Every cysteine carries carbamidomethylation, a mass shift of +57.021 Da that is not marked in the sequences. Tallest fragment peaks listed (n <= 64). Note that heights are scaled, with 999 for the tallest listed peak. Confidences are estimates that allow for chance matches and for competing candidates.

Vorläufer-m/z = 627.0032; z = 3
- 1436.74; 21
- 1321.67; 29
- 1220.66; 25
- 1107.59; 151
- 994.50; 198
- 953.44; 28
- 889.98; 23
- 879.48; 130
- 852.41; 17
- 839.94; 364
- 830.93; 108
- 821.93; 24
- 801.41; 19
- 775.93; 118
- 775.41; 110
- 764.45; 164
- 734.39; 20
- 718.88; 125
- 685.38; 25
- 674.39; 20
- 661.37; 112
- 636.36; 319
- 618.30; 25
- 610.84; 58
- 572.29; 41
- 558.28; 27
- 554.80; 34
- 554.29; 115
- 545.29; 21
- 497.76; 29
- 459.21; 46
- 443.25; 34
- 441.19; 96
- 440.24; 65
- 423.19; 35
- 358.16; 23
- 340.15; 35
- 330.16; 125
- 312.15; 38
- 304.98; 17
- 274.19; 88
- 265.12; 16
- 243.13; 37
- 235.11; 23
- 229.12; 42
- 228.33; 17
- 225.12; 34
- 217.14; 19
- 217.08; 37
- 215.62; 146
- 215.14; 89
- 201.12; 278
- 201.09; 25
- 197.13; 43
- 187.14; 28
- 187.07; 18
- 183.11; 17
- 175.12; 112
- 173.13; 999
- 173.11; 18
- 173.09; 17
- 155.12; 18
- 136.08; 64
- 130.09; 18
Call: TVELDTLLDDKPVQHR
Chance of being right: 99%
Mods: none | Calculated monoisotopic mass: 1877.9847 Da | Intensity explained: 78% | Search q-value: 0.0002 | Measured neutral mass: 1877.988 Da | Residues the ladder does not order: T1-V2, P12-V13, Q14-H15
Identified fragments:
  173.13 a2+
  839.94 y14++
  636.36 y5+
  201.12 b2+
  994.50 y8+
  764.45 y6+
  1107.59 y9+
  879.48 y7+
  330.16 b3+
  718.88 y12++
  661.37 y11++
  175.12 y1+
  775.41 y13++
  830.93 y14-H2O++
  215.14 int. TL
  440.24 y3+
  610.84 y10++
  459.21 int. ELDT
  197.13 int. PV
  229.12 int. VE
  312.15 b3-H2O+
  217.08 int. DT
  243.13 int. EL
  340.15 int. ELD-H2O
  443.25 b4+
  225.12 int. EL-H2O
  497.76 y8++
  187.14 int. TL-CO
  558.28 b5+
  1220.66 y10+
  358.16 int. ELD
  545.29 y9-H2O++
  1436.74 y12+
  183.11 b2-H2O+

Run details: Cleavage enzyme: trypsin. Instrument and fragmentation method: Q Exactive HF-X, HCD.